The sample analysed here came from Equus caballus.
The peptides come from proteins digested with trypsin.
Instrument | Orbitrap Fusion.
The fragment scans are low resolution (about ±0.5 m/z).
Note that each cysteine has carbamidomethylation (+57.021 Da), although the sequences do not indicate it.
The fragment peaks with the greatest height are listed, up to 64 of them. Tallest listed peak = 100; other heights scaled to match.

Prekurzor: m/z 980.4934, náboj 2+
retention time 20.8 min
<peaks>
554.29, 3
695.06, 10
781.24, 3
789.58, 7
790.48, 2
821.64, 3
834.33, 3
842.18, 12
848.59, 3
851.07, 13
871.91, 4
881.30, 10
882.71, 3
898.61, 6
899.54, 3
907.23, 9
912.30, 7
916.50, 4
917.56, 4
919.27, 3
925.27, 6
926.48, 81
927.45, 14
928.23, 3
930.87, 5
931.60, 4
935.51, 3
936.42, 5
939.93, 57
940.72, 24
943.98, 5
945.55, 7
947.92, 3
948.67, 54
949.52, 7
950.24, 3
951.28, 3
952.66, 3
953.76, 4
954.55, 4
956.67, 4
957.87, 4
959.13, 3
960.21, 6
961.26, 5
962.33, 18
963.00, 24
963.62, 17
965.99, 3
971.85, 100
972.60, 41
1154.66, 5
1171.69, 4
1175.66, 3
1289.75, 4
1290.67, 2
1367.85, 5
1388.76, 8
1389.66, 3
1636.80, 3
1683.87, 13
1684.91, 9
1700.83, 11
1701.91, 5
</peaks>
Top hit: QATVGDVNTERPGM[Oxidation]LDLK
Probability: 0.98
Not ruled out: none found
Modifications: oxidation on M14 | Elemental formula: C81H138N24O30S | Backbone bonds with an ion: 8 of 17 | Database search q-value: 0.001 | Protein match: Acyl-CoA-binding protein (DBI, A0A5F5PJZ0)
Explained peaks: b6-H2O 554.29, y12++ 695.06, y7 789.58, y7 isotope 790.48, b16++ 851.07, y16++ 881.30, y17++ 916.50, y8 945.55, precursor-H2O++ 971.85, b11-NH3 1154.66, b11 1171.69, y10 1175.66, y11 1289.75, y11 isotope 1290.67, y12 1388.76, y12 isotope 1389.66, b16-NH3 1683.87, b16-NH3 isotope 1684.91, b16 1700.83, b16 isotope 1701.91